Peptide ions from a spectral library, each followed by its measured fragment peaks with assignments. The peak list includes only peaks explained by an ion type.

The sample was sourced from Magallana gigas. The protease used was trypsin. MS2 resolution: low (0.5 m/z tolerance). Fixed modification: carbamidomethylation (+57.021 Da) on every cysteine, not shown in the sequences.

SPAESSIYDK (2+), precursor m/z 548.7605
(539.56;100) = p-H2O++,
(505.42;80) = y9++,
(712.40;56) = y6+,
(912.42;38) = y8+,
(841.41;27) = y7+,
(713.39;22) = y6+ M+1,
(913.44;19) = y8+ M+1,
(625.32;19) = y5+,
(385.29;18) = b4+,
(425.25;14) = y3+,
(842.40;13) = y7+ M+1,
(456.85;11) = y8++,
(256.23;10) = b3+,
(185.08;7) = b2+,
(520.21;7) = y4-H2O+,
(472.30;7) = b5+,
(823.43;6) = y7-H2O+
Reliability: 99%

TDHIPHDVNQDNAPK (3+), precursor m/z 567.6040
(495.78;100) = y13+++,
(617.99;36) = y11++,
(786.42;25) = y7+,
(408.89;24) = b7++,
(458.34;22) = b8++,
(674.52;17) = y12++,
(743.02;15) = y13++,
(429.35;15) = y4+,
(534.09;14) = y14+++,
(787.44;12) = y7+ M+1,
(636.79;11) = b11++,
(467.32;11) = b4+,
(515.26;11) = b9++,
(720.59;10) = b13-H2O++,
(544.21;9) = y5+,
(244.22;8) = y2+,
(885.48;8) = y8+,
(672.35;8) = y6+,
(354.22;7) = b3+,
(1000.52;6) = y9+,
(694.04;5) = b12++,
(351.38;5) = b6++
Reliability: 99%

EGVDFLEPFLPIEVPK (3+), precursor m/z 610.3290
(520.48;100) = y9++,
(682.44;79) = y6+,
(574.43;39) = b10++,
(341.89;35) = y6++,
(683.41;33) = y6+ M+1,
(790.37;30) = b7+,
(1034.43;22) = b9+,
(585.02;19) = y10++,
(791.41;16) = b7+ M+1,
(398.40;14) = y7++,
(517.98;13) = b9++,
(772.30;13) = y13++ or b7-H2O+,
(1035.44;12) = b9+ M+1,
(1147.57;10) = b10+,
(661.33;9) = b6+,
(795.55;9) = y7+,
(1148.62;8) = b10+ M+1,
(530.20;8) = b5-H2O+,
(793.51;8) = b14++,
(643.27;8) = b6-H2O+,
(548.35;6) = b5+,
(1039.60;6) = y9+,
(715.06;5) = y12++
Reliability: 99%